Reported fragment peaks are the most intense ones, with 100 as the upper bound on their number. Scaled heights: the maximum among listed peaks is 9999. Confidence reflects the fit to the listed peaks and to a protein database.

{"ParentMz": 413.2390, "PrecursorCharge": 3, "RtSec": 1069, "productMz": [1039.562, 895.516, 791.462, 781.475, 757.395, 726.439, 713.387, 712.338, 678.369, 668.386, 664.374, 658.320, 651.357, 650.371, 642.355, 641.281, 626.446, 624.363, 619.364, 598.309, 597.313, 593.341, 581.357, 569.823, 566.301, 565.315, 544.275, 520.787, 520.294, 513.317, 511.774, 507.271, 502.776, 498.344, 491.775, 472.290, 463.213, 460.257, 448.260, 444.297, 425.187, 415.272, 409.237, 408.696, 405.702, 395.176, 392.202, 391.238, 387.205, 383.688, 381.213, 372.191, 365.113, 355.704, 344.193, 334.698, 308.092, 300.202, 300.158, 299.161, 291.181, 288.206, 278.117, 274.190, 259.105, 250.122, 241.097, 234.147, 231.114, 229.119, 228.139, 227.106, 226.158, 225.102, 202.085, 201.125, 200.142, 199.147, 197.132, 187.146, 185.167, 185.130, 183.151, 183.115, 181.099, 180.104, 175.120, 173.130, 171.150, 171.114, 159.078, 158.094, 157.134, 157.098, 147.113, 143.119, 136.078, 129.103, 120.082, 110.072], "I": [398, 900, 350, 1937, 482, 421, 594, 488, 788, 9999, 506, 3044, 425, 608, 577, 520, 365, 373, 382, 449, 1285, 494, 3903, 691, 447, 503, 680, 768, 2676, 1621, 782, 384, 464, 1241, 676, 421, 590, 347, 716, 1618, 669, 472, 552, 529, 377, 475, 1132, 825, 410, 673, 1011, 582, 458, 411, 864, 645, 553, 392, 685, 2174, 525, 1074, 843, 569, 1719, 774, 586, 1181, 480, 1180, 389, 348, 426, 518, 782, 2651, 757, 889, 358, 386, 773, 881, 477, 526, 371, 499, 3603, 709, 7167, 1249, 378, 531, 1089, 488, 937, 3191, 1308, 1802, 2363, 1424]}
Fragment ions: 175.12: y1 +R, 288.21: y2 +L, 444.30: y3 +K(fo), 581.36: y4 +H, 291.18: y4++, 668.39: y5 +S, 334.70: y5++, 781.48: y6 +I, 391.24: y6++, 895.52: y7 +N, 448.26: y7++, 491.78: y8++ +S, 1039.56: y9 +G, 520.29: y9++, 569.82: y10++ +V, 199.15: b2 +VV, 158.09: y1-NH3, 650.37: y5-H2O, 651.36: y5-NH3, 511.77: y9-NH3++, 171.15: a2, 129.10: internal-VG-CO, 157.10: internal-VG, 173.13: internal-IS-CO, 183.12: internal-IS-H2O, 201.13: internal-IS, 202.09: internal-SN, 225.10: internal-SH, 259.11: internal-GSN, 372.19: internal-GSNI, 110.07: immonium H
Interpretation: VVGSNISHK(fo)LR, probability 0.90
Monoisotopic mass: 1236.6939 Da | Explained intensity: 50% | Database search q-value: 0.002 | Observed mass: 1236.695 Da | Stretches of unproven order: none

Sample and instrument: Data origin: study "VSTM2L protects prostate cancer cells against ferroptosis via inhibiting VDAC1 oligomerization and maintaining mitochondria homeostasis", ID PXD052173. Biological source: Homo sapiens. Experimental condition: strain: LNCaP; material: cells; health: prostate cancer; genotype: overexpression of Flag-VDAC1; treatment: anti-Flag pull-down of VDAC1; extract: anti-Flag immunoprecipitate, gel bands. Protease: trypsin. Mass spectrometer Q Exactive HF, fragmentation HCD.